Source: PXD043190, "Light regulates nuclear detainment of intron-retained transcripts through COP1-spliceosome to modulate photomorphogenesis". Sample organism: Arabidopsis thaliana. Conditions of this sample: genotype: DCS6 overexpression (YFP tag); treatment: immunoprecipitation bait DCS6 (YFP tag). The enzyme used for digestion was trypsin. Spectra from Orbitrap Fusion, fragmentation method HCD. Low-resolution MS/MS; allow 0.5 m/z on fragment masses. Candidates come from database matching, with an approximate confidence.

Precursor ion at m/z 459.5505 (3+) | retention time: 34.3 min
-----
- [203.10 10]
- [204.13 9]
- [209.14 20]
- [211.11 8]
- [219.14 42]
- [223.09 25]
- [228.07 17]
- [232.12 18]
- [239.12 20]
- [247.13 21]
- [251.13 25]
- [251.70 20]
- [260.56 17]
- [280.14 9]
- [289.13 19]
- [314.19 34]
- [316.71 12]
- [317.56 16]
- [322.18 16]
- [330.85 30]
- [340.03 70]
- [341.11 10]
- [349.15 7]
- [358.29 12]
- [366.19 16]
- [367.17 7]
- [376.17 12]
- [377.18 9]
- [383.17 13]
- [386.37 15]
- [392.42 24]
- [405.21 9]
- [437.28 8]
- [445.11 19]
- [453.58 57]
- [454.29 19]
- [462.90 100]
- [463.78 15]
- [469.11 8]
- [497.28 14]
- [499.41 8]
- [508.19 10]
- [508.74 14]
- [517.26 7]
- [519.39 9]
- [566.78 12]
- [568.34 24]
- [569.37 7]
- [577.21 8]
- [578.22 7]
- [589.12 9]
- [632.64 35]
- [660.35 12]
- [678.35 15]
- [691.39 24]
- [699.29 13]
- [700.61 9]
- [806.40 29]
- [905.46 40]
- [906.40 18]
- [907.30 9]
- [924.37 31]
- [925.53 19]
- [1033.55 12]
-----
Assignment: HTHSGGTMDLHAL (0.99)
Chemical formula: C57H89N19O19S; Monoisotopic mass: 1375.6303 Da; Explained intensity: 40%; Bonds covered: 10 of 12; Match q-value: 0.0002; From protein: Coatomer subunit epsilon-1 (At1g30630, Q9SA78)
Explained peaks:
462.90 → b9++
340.03 → y3 or b7++
924.37 → b9
330.85 → b7-H2O++
568.34 → y5
239.12 → b2
445.11 → b4-H2O
925.53 → b9 isotope
289.13 → b6++
232.12 → b4++
260.56 → b5++
322.18 → y3-H2O
678.35 → b7
699.29 → y6
376.17 → b3
203.10 → y2
405.21 → b8++
519.39 → b10++
280.14 → b6-H2O++
577.21 → b6
211.11 → a2
569.37 → y5 isotope